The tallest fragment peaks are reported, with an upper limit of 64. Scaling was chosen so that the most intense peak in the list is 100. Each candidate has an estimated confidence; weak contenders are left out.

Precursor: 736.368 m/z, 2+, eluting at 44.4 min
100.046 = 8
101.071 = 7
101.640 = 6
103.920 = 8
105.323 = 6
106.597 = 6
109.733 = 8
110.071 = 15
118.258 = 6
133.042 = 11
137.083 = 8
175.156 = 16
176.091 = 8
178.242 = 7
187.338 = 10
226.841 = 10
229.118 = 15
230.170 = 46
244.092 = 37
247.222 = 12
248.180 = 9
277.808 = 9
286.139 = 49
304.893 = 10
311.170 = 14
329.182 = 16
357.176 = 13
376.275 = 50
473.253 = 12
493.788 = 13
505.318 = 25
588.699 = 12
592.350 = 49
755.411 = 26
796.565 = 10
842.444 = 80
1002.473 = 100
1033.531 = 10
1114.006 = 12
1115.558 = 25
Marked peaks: 1002.47 [y6] | 842.44 [y5] | 376.28 [y1] | 286.14 [b3] | 592.35 [y3] | 230.17 [cleaved tag] | 244.09 [DGA internal] | 755.41 [y4] | 505.32 [y2] | 1115.56 [y7] | 329.18 [a4] | 229.12 [b2] | 357.18 [b4] | 133.04 [Imm-C(cam)]
Proposed sequence: LDGALC(cam)SYSEK(tmt) (0.99)
Modified residues: carbamidomethylation on C6 and a TMT 6/10/11-plex tag on K11
Elemental formula: C60[13C]4H103N14[15N]O22S
Calculated monoisotopic mass: 1470.7227 Da
Matched intensity: 68%
Cleavages seen: 9 of 10
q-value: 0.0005
Protein match: Uridine phosphorylase 1 (UPP1, A0ABI7XSI2)
Species: Felis catus

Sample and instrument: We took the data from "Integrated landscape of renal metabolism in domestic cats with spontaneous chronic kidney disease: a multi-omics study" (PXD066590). The sample material stems from Felis catus. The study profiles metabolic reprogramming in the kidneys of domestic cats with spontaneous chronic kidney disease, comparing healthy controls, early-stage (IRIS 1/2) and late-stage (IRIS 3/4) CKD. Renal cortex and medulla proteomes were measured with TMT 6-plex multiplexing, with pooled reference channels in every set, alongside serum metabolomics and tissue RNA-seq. The sample: material: kidney cortex. Protease for the digest: trypsin. The instrument in this experiment was Orbitrap Fusion Lumos.